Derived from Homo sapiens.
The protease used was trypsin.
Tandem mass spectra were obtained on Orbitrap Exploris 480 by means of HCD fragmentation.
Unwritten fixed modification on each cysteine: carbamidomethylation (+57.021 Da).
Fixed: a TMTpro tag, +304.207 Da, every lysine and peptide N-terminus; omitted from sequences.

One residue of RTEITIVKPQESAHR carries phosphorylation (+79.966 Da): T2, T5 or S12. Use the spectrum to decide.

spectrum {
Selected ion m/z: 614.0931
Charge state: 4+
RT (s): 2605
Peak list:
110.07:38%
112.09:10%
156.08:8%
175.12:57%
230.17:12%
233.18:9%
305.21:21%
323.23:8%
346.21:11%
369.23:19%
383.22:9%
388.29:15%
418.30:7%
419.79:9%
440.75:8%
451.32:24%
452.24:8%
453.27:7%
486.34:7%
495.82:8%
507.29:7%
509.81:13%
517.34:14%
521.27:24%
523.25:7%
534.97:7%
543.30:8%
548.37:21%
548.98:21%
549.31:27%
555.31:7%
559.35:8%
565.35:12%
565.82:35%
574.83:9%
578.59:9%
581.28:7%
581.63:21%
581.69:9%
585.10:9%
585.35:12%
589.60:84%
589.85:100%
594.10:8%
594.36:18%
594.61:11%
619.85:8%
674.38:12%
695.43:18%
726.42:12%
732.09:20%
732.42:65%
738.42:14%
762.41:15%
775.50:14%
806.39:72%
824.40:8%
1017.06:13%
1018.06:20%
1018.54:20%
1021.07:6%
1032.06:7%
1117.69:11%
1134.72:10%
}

Localization to S12 is in line with b(6)++ at 509.81, b(8)+++ at 517.34 and b(8)++ at 775.50; localization to T5 is not. Putting the modification on S12 matches b(6)++ at 509.81, b(8)+++ at 517.34 and b(8)++ at 775.50; putting it on T2 does not. The peptide is RTEITIVKPQES(ph)AHR, with the modification on S12.

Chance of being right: 99%
Annotation: p-H3PO4++++ M+1 at 589.85, p-H3PO4++++ at 589.60, y(7)-H3PO4 at 806.39, y(1) at 175.12, imm(H) at 110.07, tag ion at 305.21, b(8)++ at 775.50, b(8)+++ at 517.34, b(6)++ at 509.81, b(3)-NH3 at 674.38, b(7) at 1117.69, b(3)++ at 346.21, imm(R-NH3) at 112.09, y(3) at 383.22, y(4)-H3PO4 at 452.24, y(8)-H3PO4++ at 619.85, b(7)++ at 559.35, y(5)-H3PO4 at 581.28, b(5)++ at 453.27